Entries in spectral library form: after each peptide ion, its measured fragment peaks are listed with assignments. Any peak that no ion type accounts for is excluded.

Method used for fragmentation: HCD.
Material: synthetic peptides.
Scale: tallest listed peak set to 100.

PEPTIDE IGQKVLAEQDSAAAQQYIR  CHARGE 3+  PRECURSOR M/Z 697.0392
  101.071	11 <imm. Q>
  136.076	16 <imm. Y>
  171.113	11 <b2>
  175.119	54 <y1>
  200.102	11 <AQ internal>
  201.086	12 <AE internal>
  244.092	16 <QD internal>
  288.203	23 <y2>
  299.172	15 <b3>
  328.161	9 <AQQ internal>
  413.251	12 <GQKV internal>
  427.264	11 <b4>
  451.266	33 <y3>
  508.324	14 <b5-H2O>
  526.335	28 <b5>
  562.303	11 <y4-NH3>
  579.325	39 <y4>
  639.421	25 <b6>
  690.361	24 <y5-NH3>
  707.383	48 <y5>
  710.460	24 <b7>
  778.421	100 <y6>
  839.506	28 <b8>
  849.458	97 <y7>
  920.493	39 <y8>
  1007.524	28 <y9>
  1122.553	24 <y10>
Chance of being right: 0.99